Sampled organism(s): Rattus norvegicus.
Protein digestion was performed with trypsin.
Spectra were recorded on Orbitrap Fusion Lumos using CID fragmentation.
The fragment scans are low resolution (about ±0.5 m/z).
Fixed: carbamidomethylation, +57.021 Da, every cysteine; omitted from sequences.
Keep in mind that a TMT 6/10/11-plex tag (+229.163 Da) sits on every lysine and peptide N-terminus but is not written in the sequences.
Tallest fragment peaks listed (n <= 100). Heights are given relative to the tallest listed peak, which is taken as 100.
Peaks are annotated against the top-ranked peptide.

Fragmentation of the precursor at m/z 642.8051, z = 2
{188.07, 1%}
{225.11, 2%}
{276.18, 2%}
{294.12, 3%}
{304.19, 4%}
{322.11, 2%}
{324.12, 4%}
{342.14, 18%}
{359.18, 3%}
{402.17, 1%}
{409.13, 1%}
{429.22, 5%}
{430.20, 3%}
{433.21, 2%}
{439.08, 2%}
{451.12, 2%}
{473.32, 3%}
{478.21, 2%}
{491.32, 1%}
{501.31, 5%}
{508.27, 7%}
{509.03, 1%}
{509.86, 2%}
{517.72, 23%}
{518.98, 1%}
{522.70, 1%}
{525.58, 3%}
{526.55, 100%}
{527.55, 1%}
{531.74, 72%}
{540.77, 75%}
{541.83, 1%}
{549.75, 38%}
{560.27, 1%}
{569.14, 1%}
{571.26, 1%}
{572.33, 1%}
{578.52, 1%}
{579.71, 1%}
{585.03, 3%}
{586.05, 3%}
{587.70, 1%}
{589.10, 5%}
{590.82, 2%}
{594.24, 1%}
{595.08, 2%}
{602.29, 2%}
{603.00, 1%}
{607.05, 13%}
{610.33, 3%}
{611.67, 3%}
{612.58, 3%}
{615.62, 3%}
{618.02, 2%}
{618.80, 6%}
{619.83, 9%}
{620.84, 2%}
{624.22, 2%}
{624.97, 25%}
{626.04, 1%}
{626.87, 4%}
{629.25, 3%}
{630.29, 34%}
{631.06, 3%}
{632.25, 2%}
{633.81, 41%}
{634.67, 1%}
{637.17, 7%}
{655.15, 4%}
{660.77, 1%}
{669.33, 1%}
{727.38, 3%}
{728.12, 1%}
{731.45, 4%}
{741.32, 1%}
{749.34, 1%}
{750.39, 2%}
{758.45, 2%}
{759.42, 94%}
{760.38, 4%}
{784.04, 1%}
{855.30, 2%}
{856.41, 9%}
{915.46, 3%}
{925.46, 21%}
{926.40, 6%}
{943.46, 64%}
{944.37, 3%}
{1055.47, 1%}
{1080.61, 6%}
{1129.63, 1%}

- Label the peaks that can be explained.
  342.14 [y2 +HW], 429.22 [y3 +S], 855.30 [y7], 359.18 [b1 +E], 501.31 [b3 +AA], 630.29 [b4 +E], 759.42 [b5 +E], 856.41 [b6 +P], 943.46 [b7 +S], 1080.61 [b8 +H], 540.77 [b8++], 324.12 [y2-H2O], 508.27 [y4-H2O], 925.46 [b7-H2O], 473.32 [a3], 731.45 [a5], 915.46 [a7], 633.81 [parent-H2O++], 760.38 [b5 isotope], 944.37 [b7 isotope]

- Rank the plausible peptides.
  EAAEEPSHW (prob. 0.99)

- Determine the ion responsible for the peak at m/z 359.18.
  What appears at m/z 359.18 is b1, namely the first residue (E), charge 1+.

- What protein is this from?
  Carboxylesterase 1D (Ces1d, P16303), residues 552 to 560; number of other genes with the same peptide: 3.

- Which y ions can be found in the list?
  y2, y3 and y7.